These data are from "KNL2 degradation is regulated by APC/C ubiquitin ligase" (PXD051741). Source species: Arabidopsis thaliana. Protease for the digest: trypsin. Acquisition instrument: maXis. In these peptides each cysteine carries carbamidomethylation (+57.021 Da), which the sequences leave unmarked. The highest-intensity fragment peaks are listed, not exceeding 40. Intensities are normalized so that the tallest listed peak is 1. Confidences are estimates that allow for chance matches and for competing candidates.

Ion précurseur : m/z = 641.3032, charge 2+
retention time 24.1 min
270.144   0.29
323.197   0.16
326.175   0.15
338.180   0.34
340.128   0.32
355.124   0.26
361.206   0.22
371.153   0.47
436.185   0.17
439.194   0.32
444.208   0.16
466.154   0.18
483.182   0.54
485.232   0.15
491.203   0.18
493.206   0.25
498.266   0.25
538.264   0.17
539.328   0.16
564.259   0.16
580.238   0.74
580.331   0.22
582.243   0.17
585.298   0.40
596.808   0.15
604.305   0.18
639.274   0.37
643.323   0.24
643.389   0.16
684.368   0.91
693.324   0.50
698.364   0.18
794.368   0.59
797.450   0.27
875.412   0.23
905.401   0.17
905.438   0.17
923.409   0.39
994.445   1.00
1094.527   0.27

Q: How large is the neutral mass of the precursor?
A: 1280.592 Da [(m/z − 1.00728) × 2].

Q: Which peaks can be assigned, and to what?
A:
270.14 b3-H2O
436.19 y3
493.21 y4
580.24 y5
693.32 y6
794.37 y7
905.40 y8-H2O
923.41 y8
994.45 y9

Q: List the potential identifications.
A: TSVAETISGCEK (firm, 99%)

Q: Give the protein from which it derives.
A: Kinetochore protein NDC80 homolog (NDC80, Q9M1G5), residues 211 to 222.

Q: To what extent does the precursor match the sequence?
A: The calculated value is m/z 641.3032, and the resulting error is 0.0 ppm.